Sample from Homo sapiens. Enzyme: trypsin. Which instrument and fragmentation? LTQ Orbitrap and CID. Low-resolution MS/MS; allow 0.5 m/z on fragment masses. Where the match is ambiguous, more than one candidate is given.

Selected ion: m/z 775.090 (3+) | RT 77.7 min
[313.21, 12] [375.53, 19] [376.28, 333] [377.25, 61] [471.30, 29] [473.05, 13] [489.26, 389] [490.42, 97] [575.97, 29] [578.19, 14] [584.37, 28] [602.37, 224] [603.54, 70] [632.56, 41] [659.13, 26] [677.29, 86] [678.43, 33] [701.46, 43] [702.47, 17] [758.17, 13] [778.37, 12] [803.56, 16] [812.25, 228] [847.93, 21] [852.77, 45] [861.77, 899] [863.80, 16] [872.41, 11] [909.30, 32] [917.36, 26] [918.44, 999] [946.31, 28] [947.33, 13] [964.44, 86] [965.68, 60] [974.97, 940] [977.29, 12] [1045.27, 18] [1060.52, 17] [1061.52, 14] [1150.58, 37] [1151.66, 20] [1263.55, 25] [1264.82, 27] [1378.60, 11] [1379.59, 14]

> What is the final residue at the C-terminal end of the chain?
Lysine (K).

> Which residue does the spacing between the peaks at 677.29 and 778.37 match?
The step is 101.08; threonine (T) has residue mass 101.05 and matches it.

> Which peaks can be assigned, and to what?
y1 +K(+229.16)	376.28
y2 +I	489.26
y3 +L	602.37
y4 +V	701.46
y7 +DDE	1060.52
b4	677.29
b5 +T	778.37
b7 +GE	964.44
b8 +W	1150.58
b8++	575.97
b9 +L	1263.55
b9++	632.56
b10 +D	1378.60
b12++ +DE	812.25
b13++ +V	861.77
b14++ +L	918.44
b15++ +I	974.97
y2-H2O	471.30
y3-H2O	584.37
y1 isotope	377.25
y2 isotope	490.42
y3 isotope	603.54
b4 isotope	678.43
y4 isotope	702.47
y7 isotope	1061.52
b8 isotope	1151.66

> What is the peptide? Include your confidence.
(+229.16)-YNAVTGEWLDDEVLIK(+229.16) [firm, 99%]

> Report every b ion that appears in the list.
b4, b5, b7, b8, b9, b10, b12, b13, b14 and b15.

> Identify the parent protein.
Eukaryotic elongation factor 2 kinase (EEF2K, O00418), residues 117 to 132.

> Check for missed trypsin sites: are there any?
No missed cleavages.

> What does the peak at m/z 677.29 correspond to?
m/z 677.29 represents b4, namely the first 4 residues (YNAV), charge 1+.